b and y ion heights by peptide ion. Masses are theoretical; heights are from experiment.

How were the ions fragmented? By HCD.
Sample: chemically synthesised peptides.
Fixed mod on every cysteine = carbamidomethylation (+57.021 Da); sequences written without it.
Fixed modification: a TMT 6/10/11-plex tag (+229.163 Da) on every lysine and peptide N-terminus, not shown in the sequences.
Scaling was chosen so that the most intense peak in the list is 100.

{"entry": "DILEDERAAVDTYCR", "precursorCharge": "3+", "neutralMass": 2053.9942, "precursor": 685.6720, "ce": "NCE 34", "masses": [175.119, 335.150, 345.197, 458.281, 498.213, 550.793, 556.269, 571.365, 586.311, 599.261, 620.791, 671.364, 678.304, 700.408, 714.288, 728.878, 779.402, 799.367, 813.356, 815.435, 855.909, 860.933, 884.393, 940.949, 944.477, 955.430], "heights": [25, 4, 29, 22, 4, 6, 15, 21, 2, 53, 100, 5, 7, 19, 16, 38, 9, 2, 10, 77, 11, 3, 15, 3, 7, 19], "ion": ["y1+", "y2+", "b1+", "b2+", "y3+", "b7++", "y9++", "b3+", "b8++", "y4+", "y10++", "b10++", "y11++", "b4+", "y5+", "b11++", "b12++", "y13++", "y6+", "b5+", "y14++", "b13++", "y7+", "b14++", "b6+", "y8+"]}

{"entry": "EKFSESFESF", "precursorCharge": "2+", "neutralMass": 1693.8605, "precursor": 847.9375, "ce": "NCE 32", "masses": [166.086, 253.118, 359.213, 540.310, 583.827, 657.361, 716.471, 721.882, 765.398, 863.539, 950.571, 1079.614, 1166.646, 1313.714, 1336.662, 1442.757], "heights": [7, 8, 4, 24, 37, 33, 3, 100, 40, 2, 2, 5, 4, 3, 2, 4], "ion": ["y1+", "y2+", "b1+", "b5++", "b6++", "b7++", "b2+", "b8++", "b9++", "b3+", "b4+", "b5+", "b6+", "b7+", "y9+", "b8+"]}

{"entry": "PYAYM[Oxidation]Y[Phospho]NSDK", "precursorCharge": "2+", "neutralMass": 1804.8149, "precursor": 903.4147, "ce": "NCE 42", "masses": [327.223, 376.276, 490.286, 491.303, 561.323, 578.335, 692.378, 724.387, 871.422, 935.407], "heights": [4, 100, 59, 22, 68, 13, 12, 28, 11, 6], "ion": ["b1+", "y1+", "b2+", "y2+", "b3+", "y3+", "y4+", "b4+", "b5+", "y5+"]}

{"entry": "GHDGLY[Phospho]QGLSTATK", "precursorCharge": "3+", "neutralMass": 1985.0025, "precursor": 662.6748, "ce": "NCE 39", "masses": [212.629, 239.165, 270.142, 287.192, 298.653, 355.195, 376.276, 424.251, 425.266, 476.710, 477.323, 539.278, 540.739, 548.361, 569.250, 596.299, 625.792, 649.408, 669.308, 709.383, 736.440, 849.524, 906.546, 952.413, 1034.604, 1080.471, 1137.493], "heights": [3, 1, 14, 5, 93, 54, 51, 16, 2, 100, 79, 35, 53, 55, 87, 28, 3, 35, 1, 26, 52, 5, 11, 11, 1, 2, 5], "ion": ["b2++", "y2++", "b3++", "b1+", "b4++", "b5++", "y1+", "b2+", "y6++", "b6++", "y2+", "b3+", "b7++", "y3+", "b8++", "b4+", "b9++", "y4+", "b10++", "b5+", "y5+", "y6+", "y7+", "b6+", "y8+", "b7+", "b8+"]}

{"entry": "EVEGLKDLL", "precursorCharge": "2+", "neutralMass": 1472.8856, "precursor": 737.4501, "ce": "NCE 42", "masses": [132.102, 359.213, 360.213, 458.281, 557.847, 558.347, 587.324, 615.361, 644.345, 671.903, 717.471, 757.429, 830.555, 887.576, 1016.619, 1115.687], "heights": [6, 100, 14, 38, 11, 5, 42, 81, 38, 7, 17, 24, 5, 20, 7, 9], "ion": ["y1+", "b1+", "y3+", "b2+", "b6++", "y8++", "b3+", "b7++", "b4+", "b8++", "y4+", "b5+", "y5+", "y6+", "y7+", "y8+"]}

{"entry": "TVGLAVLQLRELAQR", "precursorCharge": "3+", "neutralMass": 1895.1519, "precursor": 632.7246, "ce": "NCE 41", "masses": [175.119, 303.178, 331.218, 374.215, 386.725, 430.286, 443.267, 487.299, 507.296, 563.838, 600.392, 613.372, 616.341, 640.916, 648.891, 671.429, 705.433, 733.944, 761.980, 770.497, 783.478, 797.498, 861.527, 883.581, 885.526, 1011.640, 1126.669, 1296.775, 1409.859, 1565.949], "heights": [63, 5, 20, 10, 2, 12, 4, 52, 4, 4, 55, 4, 22, 6, 5, 100, 17, 19, 13, 51, 29, 15, 17, 13, 3, 6, 2, 2, 2, 3], "ion": ["y1+", "y2+", "b1+", "y3+", "y6++", "b2+", "y7++", "y4+", "y8++", "y9++", "b4+", "y10++", "y5+", "b10++", "y11++", "b5+", "y12++", "y13++", "b12++", "b6+", "y14++", "b13++", "b14++", "b7+", "y7+", "b8+", "y9+", "y11+", "y12+", "y14+"]}

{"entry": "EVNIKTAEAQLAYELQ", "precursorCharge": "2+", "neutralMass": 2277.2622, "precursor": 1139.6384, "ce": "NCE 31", "masses": [147.076, 260.160, 359.213, 389.203, 458.281, 552.266, 572.324, 623.304, 672.400, 685.408, 707.919, 736.388, 771.948, 828.490, 864.009, 945.540, 1010.062, 1042.666, 1066.604, 1143.714, 1214.751, 1343.793, 1414.831, 1542.889, 1655.973, 1727.010], "heights": [12, 17, 7, 2, 5, 4, 5, 2, 17, 5, 14, 1, 61, 67, 100, 39, 83, 5, 25, 2, 2, 4, 3, 3, 2, 1], "ion": ["y1+", "y2+", "b1+", "y3+", "b2+", "y4+", "b3+", "y5+", "b8++", "b4+", "b9++", "y6+", "b10++", "b11++", "b12++", "b13++", "b14++", "b5+", "b15++", "b6+", "b7+", "b8+", "b9+", "b10+", "b11+", "b12+"]}

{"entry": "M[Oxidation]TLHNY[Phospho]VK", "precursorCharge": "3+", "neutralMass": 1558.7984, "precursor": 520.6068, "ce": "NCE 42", "masses": [364.702, 376.276, 377.206, 416.712, 421.723, 475.344, 478.253, 485.241, 541.784, 543.238, 591.337, 718.374, 832.417], "heights": [8, 100, 9, 2, 8, 57, 27, 21, 8, 3, 24, 24, 31], "ion": ["b4++", "y1+", "b1+", "y4++", "b5++", "y2+", "b2+", "y5++", "y6++", "b6++", "b3+", "y3+", "y4+"]}